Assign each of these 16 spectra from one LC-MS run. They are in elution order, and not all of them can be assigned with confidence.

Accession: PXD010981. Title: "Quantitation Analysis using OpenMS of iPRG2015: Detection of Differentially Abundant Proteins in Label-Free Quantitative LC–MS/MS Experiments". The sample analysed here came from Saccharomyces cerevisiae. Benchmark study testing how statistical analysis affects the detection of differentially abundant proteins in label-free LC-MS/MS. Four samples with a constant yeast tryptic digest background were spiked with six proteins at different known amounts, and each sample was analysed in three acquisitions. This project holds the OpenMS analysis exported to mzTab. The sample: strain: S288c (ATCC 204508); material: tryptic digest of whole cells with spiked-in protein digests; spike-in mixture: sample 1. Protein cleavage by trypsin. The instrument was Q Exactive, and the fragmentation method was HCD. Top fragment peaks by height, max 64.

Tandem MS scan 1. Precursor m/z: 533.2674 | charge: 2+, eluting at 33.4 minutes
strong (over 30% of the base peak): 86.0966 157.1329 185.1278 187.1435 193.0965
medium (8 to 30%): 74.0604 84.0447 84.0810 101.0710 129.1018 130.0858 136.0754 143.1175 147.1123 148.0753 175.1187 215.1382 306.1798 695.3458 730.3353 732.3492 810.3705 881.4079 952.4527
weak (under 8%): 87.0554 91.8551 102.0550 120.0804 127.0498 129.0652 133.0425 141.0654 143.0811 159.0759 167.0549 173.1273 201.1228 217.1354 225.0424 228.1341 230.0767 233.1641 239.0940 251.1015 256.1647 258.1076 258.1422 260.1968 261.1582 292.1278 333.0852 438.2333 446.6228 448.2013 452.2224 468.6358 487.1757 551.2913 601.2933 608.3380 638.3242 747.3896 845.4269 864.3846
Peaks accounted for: 175.1187 (y1) | 452.2224 (y3) | 551.2913 (y4) | 638.3242 (y5) | 695.3458 (y6) | 810.3705 (y7) | 881.4079 (y8) | 952.4527 (y9) | 185.1278 (b2) | 256.1647 (b3) | 864.3846 (y8-NH3) | 157.1329 (a2) | 143.0811 (AA internal) | 258.1076 (AAD internal) | 86.0966 (immonium L/I) | 87.0554 (immonium N) | 136.0754 (immonium Y)
Best hit: IAADGSVYNR (confident)

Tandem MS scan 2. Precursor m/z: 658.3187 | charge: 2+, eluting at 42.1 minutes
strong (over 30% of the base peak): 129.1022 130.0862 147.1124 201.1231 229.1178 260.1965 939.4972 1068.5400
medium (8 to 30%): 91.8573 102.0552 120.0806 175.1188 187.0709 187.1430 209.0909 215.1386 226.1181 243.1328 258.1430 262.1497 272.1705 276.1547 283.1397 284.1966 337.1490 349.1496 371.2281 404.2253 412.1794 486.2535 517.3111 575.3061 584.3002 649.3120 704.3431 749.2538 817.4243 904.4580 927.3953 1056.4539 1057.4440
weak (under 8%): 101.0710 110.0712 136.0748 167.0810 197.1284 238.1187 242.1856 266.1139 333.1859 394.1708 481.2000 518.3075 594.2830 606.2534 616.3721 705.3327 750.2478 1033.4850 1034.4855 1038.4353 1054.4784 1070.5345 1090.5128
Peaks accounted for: 147.1124 (y1) | 260.1965 (y2) | 575.3061 (y5) | 704.3431 (y6) | 817.4243 (y7) | 904.4580 (y8) | 1033.4850 (y9) | 1090.5128 (y10) | 594.2830 (y11 2+) | 226.1181 (b2) | 283.1397 (b3) | 412.1794 (b4) | 927.3953 (b9) | 1056.4539 (b10) | 129.1022 (y1-H2O) | 130.0862 (y1-NH3) | 242.1856 (y2-H2O) | 371.2281 (y3-H2O) | 209.0909 (b2-NH3) | 266.1139 (b3-NH3) | 394.1708 (b4-H2O) | 481.2000 (b5-H2O) | 1038.4353 (b10-H2O) | 649.3120 (prec-H2O 2+) | 102.0552 (immonium E) | 1034.4855 (y9 isotope)
Best hit: KN[-17.0265]GESLEGEEIK (likely)

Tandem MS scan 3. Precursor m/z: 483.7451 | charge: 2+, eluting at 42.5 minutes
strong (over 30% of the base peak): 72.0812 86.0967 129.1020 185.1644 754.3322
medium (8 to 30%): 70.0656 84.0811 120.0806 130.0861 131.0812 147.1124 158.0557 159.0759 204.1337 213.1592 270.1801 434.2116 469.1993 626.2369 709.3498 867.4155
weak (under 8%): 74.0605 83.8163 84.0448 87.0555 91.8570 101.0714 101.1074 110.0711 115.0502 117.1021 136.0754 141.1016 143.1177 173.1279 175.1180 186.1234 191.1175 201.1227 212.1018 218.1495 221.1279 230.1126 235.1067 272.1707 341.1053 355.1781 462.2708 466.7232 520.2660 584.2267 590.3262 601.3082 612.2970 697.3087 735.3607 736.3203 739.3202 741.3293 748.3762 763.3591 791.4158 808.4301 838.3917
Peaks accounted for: none
Best hit: unidentified

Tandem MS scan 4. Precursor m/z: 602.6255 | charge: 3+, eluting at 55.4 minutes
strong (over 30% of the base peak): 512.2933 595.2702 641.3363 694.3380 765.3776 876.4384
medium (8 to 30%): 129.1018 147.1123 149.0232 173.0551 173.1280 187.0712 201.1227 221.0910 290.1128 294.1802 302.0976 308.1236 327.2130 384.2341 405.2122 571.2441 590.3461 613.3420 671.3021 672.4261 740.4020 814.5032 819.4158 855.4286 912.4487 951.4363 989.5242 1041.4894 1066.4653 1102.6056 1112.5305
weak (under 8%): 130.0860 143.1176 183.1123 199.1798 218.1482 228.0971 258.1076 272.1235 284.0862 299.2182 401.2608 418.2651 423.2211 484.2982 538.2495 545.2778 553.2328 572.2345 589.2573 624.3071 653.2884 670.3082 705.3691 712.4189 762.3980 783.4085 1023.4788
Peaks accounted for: 147.1123 (y1) | 294.1802 (y2) | 423.2211 (y3) | 538.2495 (y4) | 595.2702 (y5) | 694.3380 (y6) | 765.3776 (y7) | 951.4363 (y9) | 1066.4653 (y10) | 327.2130 (b2) | 384.2341 (b3) | 512.2933 (b4) | 641.3363 (b5) | 740.4020 (b6) | 855.4286 (b7) | 912.4487 (b8) | 1041.4894 (b9) | 1112.5305 (b10) | 129.1018 (y1-H2O) | 130.0860 (y1-NH3) | 405.2122 (y3-H2O) | 624.3071 (b5-NH3) | 1023.4788 (b9-H2O) | 299.2182 (a2) | 484.2982 (a4) | 613.3420 (a5) | 173.0551 (DG internal) | 187.0712 (GE internal) | 258.1076 (QE internal) | 272.1235 (VDG internal) | 284.0862 (DGE-H2O internal) | 302.0976 (DGE internal)
Best hit: [+57.0215]-RIGQEVDGEAVGDEFK (likely)

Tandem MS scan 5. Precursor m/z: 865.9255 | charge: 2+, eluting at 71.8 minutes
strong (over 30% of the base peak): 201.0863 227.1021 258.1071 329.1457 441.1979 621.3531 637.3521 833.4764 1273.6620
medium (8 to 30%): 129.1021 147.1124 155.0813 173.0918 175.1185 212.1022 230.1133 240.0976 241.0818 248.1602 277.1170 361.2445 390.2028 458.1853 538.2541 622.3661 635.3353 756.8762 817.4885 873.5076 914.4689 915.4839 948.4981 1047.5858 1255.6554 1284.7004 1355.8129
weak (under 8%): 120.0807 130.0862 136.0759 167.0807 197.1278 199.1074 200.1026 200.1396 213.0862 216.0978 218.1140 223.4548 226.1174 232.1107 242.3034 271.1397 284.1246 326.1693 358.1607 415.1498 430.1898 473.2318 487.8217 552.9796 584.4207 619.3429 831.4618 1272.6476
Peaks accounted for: 147.1124 (y1) | 248.1602 (y2) | 361.2445 (y3) | 637.3521 (y5) | 833.4764 (y7) | 948.4981 (y8) | 1273.6620 (y11) | 201.0863 (b2) | 329.1457 (b3) | 458.1853 (b4) | 129.1021 (y1-H2O) | 130.0862 (y1-NH3) | 619.3429 (y5-H2O) | 1255.6554 (y11-H2O) | 756.8762 (y13-H2O 2+) | 173.0918 (a2) | 430.1898 (a4) | 197.1278 (PV internal) | 199.1074 (EP-CO internal) | 213.0862 (DP internal) | 227.1021 (EP internal) | 230.1133 (EQ-CO internal) | 240.0976 (EQ-H2O internal) | 258.1071 (EQ internal) | 277.1170 (P[+15.9949]Y internal) | 326.1693 (PEV internal) | 390.2028 (P[+15.9949]YI internal) | 441.1979 (PEVD internal) | 136.0759 (immonium Y)
Best hit: AEQEPEVDPVP[+15.9949]YITK (likely); AEQEPEVDP[+15.9949]VPYITK (unlikely)

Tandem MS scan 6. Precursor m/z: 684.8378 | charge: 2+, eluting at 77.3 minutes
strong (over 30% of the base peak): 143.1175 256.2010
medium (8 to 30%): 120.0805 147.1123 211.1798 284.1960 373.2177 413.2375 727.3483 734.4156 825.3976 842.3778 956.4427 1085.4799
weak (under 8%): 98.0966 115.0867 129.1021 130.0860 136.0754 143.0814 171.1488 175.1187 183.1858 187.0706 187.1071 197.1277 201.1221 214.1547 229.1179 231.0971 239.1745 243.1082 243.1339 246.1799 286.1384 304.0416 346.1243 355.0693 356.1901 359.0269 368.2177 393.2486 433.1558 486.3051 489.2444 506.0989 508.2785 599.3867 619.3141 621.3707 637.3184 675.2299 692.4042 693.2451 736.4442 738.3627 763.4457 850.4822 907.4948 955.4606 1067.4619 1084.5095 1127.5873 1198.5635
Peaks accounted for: 175.1187 (y1) | 508.2785 (y4) | 621.3707 (y5) | 692.4042 (y6) | 763.4457 (y7) | 850.4822 (y8) | 907.4948 (y9) | 136.0754 (immonium Y)
Best hit: TSGDTGSAAIYGLR (probable)

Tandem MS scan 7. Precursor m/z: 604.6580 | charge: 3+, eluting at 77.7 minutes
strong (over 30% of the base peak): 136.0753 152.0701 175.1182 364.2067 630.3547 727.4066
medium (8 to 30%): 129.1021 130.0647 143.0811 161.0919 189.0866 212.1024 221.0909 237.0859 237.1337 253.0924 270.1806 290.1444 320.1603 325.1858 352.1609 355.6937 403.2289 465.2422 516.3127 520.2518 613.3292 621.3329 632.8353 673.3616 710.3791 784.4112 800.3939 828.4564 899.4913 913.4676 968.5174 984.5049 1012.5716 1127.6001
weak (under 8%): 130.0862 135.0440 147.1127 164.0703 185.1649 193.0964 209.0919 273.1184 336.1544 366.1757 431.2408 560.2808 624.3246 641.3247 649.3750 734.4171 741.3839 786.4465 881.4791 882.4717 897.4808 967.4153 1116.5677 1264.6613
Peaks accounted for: none
Best hit: unknown

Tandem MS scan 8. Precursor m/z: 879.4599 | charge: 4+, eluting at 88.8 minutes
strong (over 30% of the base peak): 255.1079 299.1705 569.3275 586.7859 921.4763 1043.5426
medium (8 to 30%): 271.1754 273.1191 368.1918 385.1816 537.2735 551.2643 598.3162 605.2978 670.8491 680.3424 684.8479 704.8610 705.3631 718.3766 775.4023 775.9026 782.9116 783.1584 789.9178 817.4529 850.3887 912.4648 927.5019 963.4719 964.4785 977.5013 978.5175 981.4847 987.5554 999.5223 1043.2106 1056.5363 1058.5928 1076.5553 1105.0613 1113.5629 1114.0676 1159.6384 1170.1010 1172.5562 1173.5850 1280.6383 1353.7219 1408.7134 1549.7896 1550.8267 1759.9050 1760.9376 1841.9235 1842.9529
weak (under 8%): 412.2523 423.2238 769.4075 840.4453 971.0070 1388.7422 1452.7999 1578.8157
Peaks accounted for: 569.3275 (y5) | 769.4075 (y7) | 840.4453 (y8) | 977.5013 (y9) | 1549.7896 (y14) | 775.4023 (y14 2+) | 1043.2106 (y30 3+) | 273.1191 (b3) | 255.1079 (b3-H2O) | 368.1918 (b4-H2O) | 963.4719 (b10-NH3) | 423.2238 (EPPV internal) | 775.9026 (y14 2+ isotope) | 964.4785 (b10-NH3 isotope) | 1043.5426 (y30 3+ isotope)
Best hit: NGTLPPASLENGPTHAPVPIPFSLQHAAEPPVEK picked at isotope +2 (likely); NGTLPPASLEN[+0.9840]GPTHAPVPIPFSLQHAAEPPVEK picked at isotope +1 (unlikely)

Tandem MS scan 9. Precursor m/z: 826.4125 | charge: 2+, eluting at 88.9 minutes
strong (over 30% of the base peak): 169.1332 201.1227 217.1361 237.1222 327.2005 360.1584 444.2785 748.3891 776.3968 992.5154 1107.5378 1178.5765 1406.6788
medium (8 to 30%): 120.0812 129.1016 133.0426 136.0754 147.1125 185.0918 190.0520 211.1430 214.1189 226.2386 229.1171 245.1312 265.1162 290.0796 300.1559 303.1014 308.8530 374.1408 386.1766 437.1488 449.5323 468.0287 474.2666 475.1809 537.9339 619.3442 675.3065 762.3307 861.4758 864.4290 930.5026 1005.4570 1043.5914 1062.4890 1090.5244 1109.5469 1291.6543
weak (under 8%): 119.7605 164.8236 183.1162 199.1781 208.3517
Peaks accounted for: 147.1125 (y1) | 619.3442 (y5) | 748.3891 (y6) | 861.4758 (y7) | 992.5154 (y8) | 1107.5378 (y9) | 1178.5765 (y10) | 1291.6543 (y11) | 1406.6788 (y12) | 245.1312 (b2) | 360.1584 (b3) | 129.1016 (y1-H2O) | 1090.5244 (y9-NH3) | 217.1361 (a2) | 201.1227 (DI-CO internal) | 229.1171 (DI internal) | 300.1559 (DIA internal)
Best hit: LMDIADMIENTTRK picked at isotope +1 (confident)

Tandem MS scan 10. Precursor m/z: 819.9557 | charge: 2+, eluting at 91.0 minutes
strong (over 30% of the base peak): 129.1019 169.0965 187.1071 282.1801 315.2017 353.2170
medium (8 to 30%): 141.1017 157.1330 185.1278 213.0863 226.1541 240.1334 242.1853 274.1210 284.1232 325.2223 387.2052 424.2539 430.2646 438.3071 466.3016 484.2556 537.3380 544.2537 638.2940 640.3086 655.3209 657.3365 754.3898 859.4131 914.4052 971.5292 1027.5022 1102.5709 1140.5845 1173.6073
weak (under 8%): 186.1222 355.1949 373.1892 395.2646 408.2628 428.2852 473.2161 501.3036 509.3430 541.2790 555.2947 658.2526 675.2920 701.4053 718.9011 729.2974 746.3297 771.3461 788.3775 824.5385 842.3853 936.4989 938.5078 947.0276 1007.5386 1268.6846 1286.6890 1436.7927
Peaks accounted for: 187.1071 (y2) | 315.2017 (y3) | 428.2852 (y4) | 701.4053 (y6) | 971.5292 (y9) | 1102.5709 (y10) | 1173.6073 (y11) | 1286.6890 (y12) | 185.1278 (b2) | 282.1801 (b3) | 353.2170 (b4) | 466.3016 (b5) | 537.3380 (b6) | 938.5078 (b10) | 169.0965 (y2-H2O) | 157.1330 (a2) | 325.2223 (a4) | 438.3071 (a5) | 509.3430 (a6) | 226.1541 (KP internal) | 240.1334 (APA internal) | 242.1853 (LK internal) | 274.1210 (C[+57.0215]I internal) | 373.1892 (VC[+57.0215]I internal) | 387.2052 (C[+57.0215]IL internal) | 484.2556 (PALAM internal) | 541.2790 (PALAMG internal)
Best hit: IAPALAMGNVC[+57.0215]ILKPA (confident)

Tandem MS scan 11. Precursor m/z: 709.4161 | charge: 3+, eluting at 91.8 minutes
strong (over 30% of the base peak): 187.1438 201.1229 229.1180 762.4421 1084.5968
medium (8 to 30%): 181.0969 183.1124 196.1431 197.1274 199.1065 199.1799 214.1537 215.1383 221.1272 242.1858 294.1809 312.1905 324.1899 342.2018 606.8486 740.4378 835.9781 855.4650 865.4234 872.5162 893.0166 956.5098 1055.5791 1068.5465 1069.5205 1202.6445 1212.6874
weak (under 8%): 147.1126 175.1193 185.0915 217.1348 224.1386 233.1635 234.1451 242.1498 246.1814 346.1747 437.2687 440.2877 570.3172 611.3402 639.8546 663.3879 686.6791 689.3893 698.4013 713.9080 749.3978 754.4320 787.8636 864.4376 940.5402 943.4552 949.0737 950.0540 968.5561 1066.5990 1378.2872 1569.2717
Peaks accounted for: 147.1126 (y1) | 246.1814 (y2) | 872.5162 (y7) | 1084.5968 (y9) | 1212.6874 (y10) | 606.8486 (y10 2+) | 663.3879 (y11 2+) | 713.9080 (y12 2+) | 762.4421 (y13 2+) | 835.9781 (y14 2+) | 949.0737 (y16 2+) | 229.1180 (b2) | 342.2018 (b3) | 940.5402 (b16 2+) | 1066.5990 (y9-H2O) | 324.1899 (b3-H2O) | 437.2687 (b4-H2O) | 201.1229 (a2) | 181.0969 (PT-H2O internal) | 187.1438 (TL-CO internal) | 197.1274 (TL-H2O internal) | 199.1065 (PT internal) | 215.1383 (TL internal) | 242.1858 (LK internal) | 294.1809 (PTL-H2O internal) | 312.1905 (PTL internal) | 346.1747 (FPT internal) | 440.2877 (PTLK internal)
Best hit: EVLLFPTLKPDVLREEVK picked at isotope +1 (confident)

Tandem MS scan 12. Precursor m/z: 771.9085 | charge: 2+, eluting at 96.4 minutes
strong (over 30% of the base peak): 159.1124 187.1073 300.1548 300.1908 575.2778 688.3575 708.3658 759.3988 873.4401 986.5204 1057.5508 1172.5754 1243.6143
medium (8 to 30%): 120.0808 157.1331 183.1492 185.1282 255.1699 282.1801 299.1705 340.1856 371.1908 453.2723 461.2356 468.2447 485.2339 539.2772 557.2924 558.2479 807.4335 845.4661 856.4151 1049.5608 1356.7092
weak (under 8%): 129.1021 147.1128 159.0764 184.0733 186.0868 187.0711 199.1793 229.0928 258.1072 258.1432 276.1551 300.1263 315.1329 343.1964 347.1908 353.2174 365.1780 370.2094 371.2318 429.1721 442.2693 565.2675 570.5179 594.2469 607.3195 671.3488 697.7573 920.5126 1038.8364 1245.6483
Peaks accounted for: 147.1128 (y1) | 276.1551 (y2) | 347.1908 (y3) | 461.2356 (y4) | 575.2778 (y5) | 688.3575 (y6) | 759.3988 (y7) | 873.4401 (y8) | 986.5204 (y9) | 1057.5508 (y10) | 1172.5754 (y11) | 1243.6143 (y12) | 1356.7092 (y13) | 187.1073 (b2) | 300.1908 (b3) | 371.2318 (b4) | 557.2924 (b6) | 129.1021 (y1-H2O) | 258.1432 (y2-H2O) | 558.2479 (y5-NH3) | 371.1908 (y7-H2O 2+) | 856.4151 (y8-NH3) | 282.1801 (b3-H2O) | 353.2174 (b4-H2O) | 468.2447 (b5-H2O) | 539.2772 (b6-H2O) | 159.1124 (a2) | 157.1331 (LA-CO internal) | 159.0764 (AD-CO internal) | 185.1282 (LA internal) | 186.0868 (NA internal) | 187.0711 (AD internal) | 229.0928 (NN internal) | 258.1072 (ADA internal) | 299.1705 (ALN internal) | 300.1548 (LAD internal) | 370.2094 (ALNA internal) | 429.1721 (NNAE internal)
Best hit: SVLADALNAINNAEK (confident)

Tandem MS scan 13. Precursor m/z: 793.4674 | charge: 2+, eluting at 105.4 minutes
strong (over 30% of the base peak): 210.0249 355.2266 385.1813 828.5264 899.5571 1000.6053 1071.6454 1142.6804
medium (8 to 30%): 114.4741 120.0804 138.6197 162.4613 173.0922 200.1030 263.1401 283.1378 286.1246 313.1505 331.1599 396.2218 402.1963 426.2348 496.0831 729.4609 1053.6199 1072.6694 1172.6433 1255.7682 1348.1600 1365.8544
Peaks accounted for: 729.4609 (y7) | 828.5264 (y8) | 899.5571 (y9) | 1000.6053 (y10) | 1071.6454 (y11) | 1142.6804 (y12) | 1255.7682 (y13) | 173.0922 (b2) | 331.1599 (b4) | 313.1505 (b4-H2O) | 426.2348 (b5-H2O)
Best hit: TASAIAATAVASLVLAR (confident)

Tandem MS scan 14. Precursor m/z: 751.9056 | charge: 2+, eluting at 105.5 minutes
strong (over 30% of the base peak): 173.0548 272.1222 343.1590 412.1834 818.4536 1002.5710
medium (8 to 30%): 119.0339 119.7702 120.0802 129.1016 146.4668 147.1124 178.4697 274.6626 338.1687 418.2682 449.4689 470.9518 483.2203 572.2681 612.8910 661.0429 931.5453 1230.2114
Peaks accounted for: 147.1124 (y1) | 418.2682 (y4) | 818.4536 (y8) | 931.5453 (y9) | 1002.5710 (y10) | 173.0548 (b1) | 272.1222 (b2) | 343.1590 (b3) | 572.2681 (b6) | 129.1016 (y1-H2O) | 412.1834 (b4-H2O) | 483.2203 (b5-H2O)
Best hit: [+43.0058]-EVASAALSELALGTK (probable)

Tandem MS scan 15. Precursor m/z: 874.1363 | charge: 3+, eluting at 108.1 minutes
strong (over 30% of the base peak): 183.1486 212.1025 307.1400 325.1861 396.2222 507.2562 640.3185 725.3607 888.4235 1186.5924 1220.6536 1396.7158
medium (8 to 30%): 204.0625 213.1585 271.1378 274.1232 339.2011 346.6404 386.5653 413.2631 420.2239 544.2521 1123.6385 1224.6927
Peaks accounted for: 307.1400 (y2) | 420.2239 (y3) | 507.2562 (y4) | 725.3607 (y6) | 888.4235 (y7) | 1186.5924 (y10) | 1396.7158 (y12) | 271.1378 (b3) | 544.2521 (b5) | 1123.6385 (b11) | 640.3185 (b6-NH3) | 325.1861 (PLN internal) | 339.2011 (PAAV internal) | 396.2222 (PLNA internal)
Best hit: GNVC[+57.0215]ILKPAAVTPLNALYFASLC[+57.0215]K (probable)

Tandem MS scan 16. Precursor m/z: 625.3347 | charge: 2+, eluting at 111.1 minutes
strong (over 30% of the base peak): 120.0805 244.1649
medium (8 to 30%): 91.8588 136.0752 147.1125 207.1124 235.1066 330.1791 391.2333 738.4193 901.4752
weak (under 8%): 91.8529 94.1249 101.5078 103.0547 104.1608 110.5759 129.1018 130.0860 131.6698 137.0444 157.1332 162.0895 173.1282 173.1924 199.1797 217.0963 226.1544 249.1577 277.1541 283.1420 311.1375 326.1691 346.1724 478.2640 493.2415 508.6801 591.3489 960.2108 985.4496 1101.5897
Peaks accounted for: 147.1125 (y1) | 244.1649 (y2) | 391.2333 (y3) | 478.2640 (y4) | 591.3489 (y5) | 738.4193 (y6) | 901.4752 (y7) | 1101.5897 (y9) | 235.1066 (b2) | 129.1018 (y1-H2O) | 130.0860 (y1-NH3) | 226.1544 (y2-H2O) | 217.0963 (b2-H2O) | 330.1791 (b3-H2O) | 493.2415 (b4-H2O) | 207.1124 (a2) | 249.1577 (LY-CO internal) | 277.1541 (LY internal) | 283.1420 (YF-CO internal) | 311.1375 (YF internal) | 120.0805 (immonium F) | 136.0752 (immonium Y)
Best hit: FSLYFLSFPK picked at isotope +1 (confident)